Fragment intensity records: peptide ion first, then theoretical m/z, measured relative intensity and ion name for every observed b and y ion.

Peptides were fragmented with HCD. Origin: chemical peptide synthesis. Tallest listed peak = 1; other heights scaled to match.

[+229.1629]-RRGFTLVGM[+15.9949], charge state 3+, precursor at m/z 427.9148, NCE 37
480.801 (1.00) = b6(2+)
424.259 (0.64) = b5(2+)
166.053 (0.62) = y1
223.075 (0.40) = y2
530.335 (0.27) = b7(2+)
558.846 (0.25) = b8(2+)
960.594 (0.11) = b6
373.735 (0.09) = b4(2+)
847.510 (0.09) = b5
271.690 (0.05) = b2(2+)
300.201 (0.04) = b3(2+)
386.271 (0.04) = b1

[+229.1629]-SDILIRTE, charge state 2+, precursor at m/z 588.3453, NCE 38
432.229 (1.00) = b2
658.397 (0.98) = b4
545.313 (0.67) = b3
744.461 (0.65) = y6
464.295 (0.63) = b6(2+)
249.108 (0.35) = y2
771.481 (0.30) = b5
317.202 (0.14) = b1
631.377 (0.14) = y5
405.209 (0.12) = y3
514.819 (0.12) = b7(2+)
859.488 (0.12) = y7
148.060 (0.11) = y1
518.293 (0.09) = y4

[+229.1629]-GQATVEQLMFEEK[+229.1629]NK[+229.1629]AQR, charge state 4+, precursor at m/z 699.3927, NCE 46
587.335 (1.00) = b4
486.287 (0.74) = b3
415.250 (0.71) = b2
686.403 (0.41) = b5
815.446 (0.32) = b6
175.119 (0.24) = y1
287.192 (0.18) = b1
943.505 (0.15) = b7
804.467 (0.08) = y9(2+)
869.987 (0.07) = y10(2+)
374.215 (0.06) = y3
303.178 (0.05) = y2
601.890 (0.05) = y6(2+)
666.412 (0.04) = y7(2+)
731.473 (0.04) = y4
845.515 (0.04) = y5
926.529 (0.04) = y11(2+)
730.933 (0.03) = y8(2+)
1056.589 (0.03) = b8
580.327 (0.02) = y10(3+)
366.240 (0.01) = y4(2+)
444.610 (0.01) = y7(3+)
990.559 (0.01) = y12(2+)
1460.859 (0.01) = y8

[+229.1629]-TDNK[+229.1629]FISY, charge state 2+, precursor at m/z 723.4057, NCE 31
589.353 (1.00) = b6(2+)
532.811 (0.76) = b5(2+)
632.869 (0.55) = b7(2+)
446.245 (0.26) = b2
560.288 (0.23) = b3
459.276 (0.20) = b4(2+)
1000.567 (0.19) = y6
886.524 (0.17) = y5
1115.593 (0.08) = y7
331.218 (0.06) = b1
269.113 (0.03) = y2
917.546 (0.03) = b4
1064.614 (0.03) = b5
182.081 (0.01) = y1
1177.698 (0.01) = b6

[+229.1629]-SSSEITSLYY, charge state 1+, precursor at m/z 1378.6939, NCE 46
620.309 (1.00) = b4
491.266 (0.61) = b3
404.234 (0.40) = b2
317.202 (0.39) = b1
733.393 (0.17) = b5
834.441 (0.05) = b6
182.081 (0.02) = y1

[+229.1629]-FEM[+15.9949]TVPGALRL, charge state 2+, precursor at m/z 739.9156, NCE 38
725.467 (1.00) = y7
377.239 (0.88) = b1
506.281 (0.85) = b2
626.398 (0.82) = y6
853.433 (0.28) = b5
754.364 (0.26) = b4
826.515 (0.26) = y8
288.203 (0.17) = y2
674.368 (0.13) = b10(2+)
653.317 (0.10) = b3
401.287 (0.08) = y3
529.346 (0.06) = y5
1078.544 (0.06) = b8
472.324 (0.04) = y4
973.550 (0.04) = y9
1102.593 (0.04) = y10
1191.628 (0.03) = b9
132.102 (0.02) = y1
1007.507 (0.02) = b7

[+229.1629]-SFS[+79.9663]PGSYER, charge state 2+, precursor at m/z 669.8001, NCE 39
175.119 (1.00) = y1
708.331 (0.97) = y6
317.202 (0.58) = b1
464.271 (0.27) = b2
304.162 (0.10) = y2
467.225 (0.10) = y3
554.257 (0.08) = y4
611.278 (0.06) = y5
785.343 (0.02) = b5

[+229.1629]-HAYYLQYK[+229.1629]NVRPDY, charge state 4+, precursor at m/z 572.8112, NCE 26
706.380 (1.00) = y9(2+)
642.351 (0.77) = y8(2+)
762.922 (0.55) = y10(2+)
601.330 (0.47) = b3
763.432 (0.44) = b8(2+)
382.700 (0.42) = b4(2+)
764.393 (0.40) = b4
560.819 (0.29) = y7(2+)
844.454 (0.28) = y11(2+)
438.266 (0.27) = b2
301.168 (0.23) = b3(2+)
503.271 (0.20) = b6(2+)
367.229 (0.10) = b1
439.242 (0.10) = b5(2+)
877.477 (0.09) = b5
509.290 (0.08) = b8(3+)
550.262 (0.07) = y4
508.951 (0.06) = y10(3+)
632.361 (0.04) = b11(3+)
182.081 (0.03) = y1
219.637 (0.03) = b2(2+)
394.161 (0.03) = y3
580.328 (0.03) = b10(3+)
584.803 (0.03) = b7(2+)
703.055 (0.03) = b13(3+)
184.118 (0.02) = b1(2+)
382.190 (0.02) = y6(2+)
428.570 (0.02) = y8(3+)
471.256 (0.02) = y9(3+)
563.305 (0.02) = y11(3+)

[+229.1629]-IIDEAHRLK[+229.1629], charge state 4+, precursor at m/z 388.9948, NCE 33
343.254 (1.00) = b1
427.282 (0.80) = y5(2+)
391.764 (0.78) = y4(2+)
549.317 (0.60) = y7(2+)
571.365 (0.56) = b3
491.803 (0.51) = y6(2+)
456.338 (0.30) = b2
261.511 (0.17) = y4(3+)
376.276 (0.16) = y1
323.234 (0.15) = y3(2+)
489.360 (0.15) = y2
700.408 (0.13) = b4
285.190 (0.10) = y5(3+)
605.859 (0.04) = y8(2+)
366.547 (0.02) = y7(3+)
355.540 (0.01) = b7(3+)
393.235 (0.01) = b8(3+)
532.806 (0.01) = b7(2+)
771.445 (0.01) = b5

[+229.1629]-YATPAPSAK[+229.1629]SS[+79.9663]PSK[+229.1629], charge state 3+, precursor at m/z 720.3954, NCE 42
560.361 (1.00) = y3
565.318 (0.93) = b3
464.271 (0.90) = b2
393.234 (0.89) = b1
376.276 (0.44) = y1
733.408 (0.32) = b5
673.398 (0.20) = b9(2+)
716.914 (0.06) = b10(2+)
917.493 (0.05) = b7
988.530 (0.04) = b8
662.371 (0.03) = b4
713.889 (0.02) = y9(2+)
797.934 (0.02) = y11(2+)

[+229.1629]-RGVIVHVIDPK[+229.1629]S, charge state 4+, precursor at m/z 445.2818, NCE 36
446.290 (1.00) = b6(2+)
560.361 (0.44) = y3
377.760 (0.29) = b5(2+)
754.514 (0.15) = b5
297.862 (0.13) = b6(3+)
495.824 (0.12) = b7(2+)
463.308 (0.09) = y2
675.387 (0.09) = y4
406.922 (0.07) = b9(3+)
280.684 (0.06) = y3(2+)
609.880 (0.05) = b9(2+)
328.226 (0.04) = b4(2+)
655.445 (0.03) = b4
542.361 (0.02) = b3
788.472 (0.02) = y5
330.885 (0.01) = b7(3+)

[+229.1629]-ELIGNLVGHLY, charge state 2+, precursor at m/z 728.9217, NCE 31
1025.619 (1.00) = b8
581.843 (0.75) = b9(2+)
968.598 (0.61) = b7
869.529 (0.47) = b6
756.445 (0.36) = b5
638.385 (0.33) = b10(2+)
432.224 (0.14) = y3
489.246 (0.14) = y4
585.381 (0.11) = b3
642.402 (0.06) = b4
295.165 (0.05) = y2
359.213 (0.05) = b1
472.297 (0.05) = b2
588.314 (0.03) = y5
701.398 (0.03) = y6
872.462 (0.03) = y8
1162.678 (0.03) = b9
1098.631 (0.02) = y10

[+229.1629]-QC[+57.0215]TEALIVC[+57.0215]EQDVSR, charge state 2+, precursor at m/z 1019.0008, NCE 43
819.387 (1.00) = b5
361.219 (0.85) = y3
175.119 (0.73) = y1
748.350 (0.72) = b4
358.229 (0.64) = b1
932.471 (0.58) = b6
518.259 (0.32) = b2
604.305 (0.22) = y5
619.307 (0.21) = b3
262.151 (0.20) = y2
1045.555 (0.19) = b7
476.246 (0.12) = y4
733.348 (0.10) = y6
1289.652 (0.10) = y11
893.378 (0.08) = y7
1105.531 (0.07) = y9
992.447 (0.05) = y8

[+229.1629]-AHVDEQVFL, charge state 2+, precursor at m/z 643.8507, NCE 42
326.684 (1.00) = b4(2+)
438.266 (0.63) = b2
391.206 (0.51) = b5(2+)
455.235 (0.29) = b6(2+)
652.362 (0.23) = b4
781.404 (0.21) = b5
537.335 (0.18) = b3
301.207 (0.14) = b1
279.170 (0.12) = y2
909.463 (0.09) = b6
132.102 (0.02) = y1